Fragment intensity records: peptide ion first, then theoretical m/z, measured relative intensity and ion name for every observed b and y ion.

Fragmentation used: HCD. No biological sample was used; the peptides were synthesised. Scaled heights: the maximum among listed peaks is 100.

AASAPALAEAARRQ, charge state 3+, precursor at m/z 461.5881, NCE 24
143.081 16 b2
147.076 1 y1
230.114 5 b3
301.151 2 b4
301.180 1 y5 2+
303.178 1 y2
365.701 1 y6 2+
398.203 1 b5
401.220 1 y7 2+
457.762 1 y8 2+
493.281 3 y9 2+
541.807 79 y10 2+
577.325 13 y11 2+
582.325 1 b7
601.353 1 y5
620.841 100 y12 2+
656.360 9 y13 2+

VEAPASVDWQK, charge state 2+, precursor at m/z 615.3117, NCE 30
147.113 4 y1
229.118 100 b2
275.171 3 y2
300.155 23 b3
461.251 13 y3
465.738 89 y8 2+
501.256 24 y9 2+
576.278 13 y4
675.346 8 y5
762.378 31 y6
833.415 33 y7
930.468 86 y8
1001.505 42 y9
1130.548 6 y10

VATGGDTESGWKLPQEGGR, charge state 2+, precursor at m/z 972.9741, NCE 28
171.113 1 b2
175.119 1 y1
272.160 2 b3
289.162 13 y3
386.203 1 b5
418.204 4 y4
501.230 5 b6
546.263 3 y5
602.278 1 b7
607.817 3 y11 2+
643.316 100 y6
722.863 14 y13 2+
731.321 5 b8
756.400 32 y7
780.376 3 y14 2+
808.887 2 y15 2+
818.353 3 b9
837.398 11 y16 2+
875.374 3 b10
884.495 14 y8
887.921 22 y17 2+
923.440 8 y18 2+
1061.453 5 b11
1070.574 5 y9
1127.596 7 y10
1189.548 6 b12
1214.628 11 y11
1302.632 28 b13
1343.670 4 y12
1444.718 3 y13

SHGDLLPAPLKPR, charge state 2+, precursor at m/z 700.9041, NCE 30
175.119 9 y1
225.098 33 b2
272.172 5 y2
282.120 4 b3
312.161 1 b6 2+
397.147 13 b4
510.231 27 b5
588.859 3 y11 2+
610.404 8 y5
623.315 40 b6
657.388 8 y12 2+
778.493 100 y7
791.405 4 b8
891.577 21 y8
1004.661 10 y9
1119.688 5 y10
1176.710 31 y11

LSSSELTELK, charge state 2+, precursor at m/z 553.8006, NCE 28
147.113 29 y1
201.123 72 b2
260.197 12 y2
389.239 7 y3
453.743 8 y8 2+
490.287 15 y4
497.259 6 y9 2+
504.230 6 b5
603.371 25 y5
732.414 18 y6
819.446 28 y7
906.478 100 y8
993.510 73 y9

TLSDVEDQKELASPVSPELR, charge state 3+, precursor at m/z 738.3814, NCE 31
175.119 8 y1
215.139 47 b2
257.653 1 y4 2+
288.203 18 y2
302.171 6 b3
399.229 24 y7 2+
417.198 10 b4
442.745 6 y8 2+
508.748 1 b9 2+
514.298 27 y4
516.266 4 b5
573.270 3 b10 2+
601.330 52 y5
629.812 1 b11 2+
645.309 2 b6
663.375 6 y12 2+
700.399 21 y6
727.404 5 y13 2+
760.336 2 b7
784.918 3 y14 2+
797.452 100 y7
849.439 8 y15 2+
884.484 56 y8
888.395 3 b8
898.973 7 y16 2+
955.521 39 y9
1000.003 43 y18 2+
1068.605 17 y10
1145.532 11 b10
1197.647 18 y11
1258.616 3 b11
1325.742 6 y12
1329.653 3 b12
1416.685 2 b13
1453.801 1 y13

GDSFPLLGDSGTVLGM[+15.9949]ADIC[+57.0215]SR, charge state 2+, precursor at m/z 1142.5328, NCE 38
173.056 9 b2
175.119 20 y1
260.088 23 b3
262.151 13 y2
407.156 8 b4
422.182 30 y3
504.209 14 b5
535.266 100 y4
650.293 15 y5
721.330 21 y6
925.387 22 y8
1038.471 19 y9
1137.539 6 y10
1382.640 10 y13
1416.701 5 b15
1554.689 17 y15

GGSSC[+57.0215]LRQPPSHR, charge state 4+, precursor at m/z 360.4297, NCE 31
115.050 24 b2
156.593 6 y2 2+
175.119 87 y1
248.635 4 y4 2+
297.161 28 y5 2+
312.178 24 y2
330.858 4 y8 3+
361.191 6 y6 2+
384.201 15 y9 3+
399.210 44 y3
413.212 15 y10 3+
439.241 19 y7 2+
495.783 47 y8 2+
496.263 100 y4
575.799 65 y9 2+
593.315 34 y5
619.315 44 y10 2+
721.374 7 y6

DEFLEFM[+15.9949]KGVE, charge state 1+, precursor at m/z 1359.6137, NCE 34
148.060 3 y1
245.077 41 b2
247.129 2 y2
392.145 100 b3
432.245 97 y4
505.229 46 b4
579.281 41 y5
634.272 69 b5
726.349 23 y6
781.340 32 b6
855.392 9 y7
928.376 6 b7
968.476 6 y8
1056.471 2 b8
1113.492 14 b9
1115.544 3 y9
1212.561 11 b10

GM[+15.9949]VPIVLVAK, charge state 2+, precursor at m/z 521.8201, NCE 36
147.113 7 y1
205.064 100 b2
218.150 14 y2
304.133 9 b3
317.218 11 y3
321.731 1 y6 2+
370.257 15 y7 2+
430.302 13 y4
529.371 11 y5
642.455 5 y6
739.508 44 y7
838.576 7 y8

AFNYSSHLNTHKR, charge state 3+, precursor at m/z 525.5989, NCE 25
175.119 2 y1
219.113 15 b2
303.214 1 y2
333.156 5 b3
384.727 1 y6 2+
440.273 1 y3
453.257 2 y7 2+
496.773 5 y8 2+
517.738 1 b9 2+
540.289 19 y9 2+
621.821 27 y10 2+
655.363 1 y5
678.842 100 y11 2+
700.839 1 b12 2+
752.376 8 y12 2+
768.448 1 y6
905.506 1 y7
992.538 1 y8
1079.570 1 y9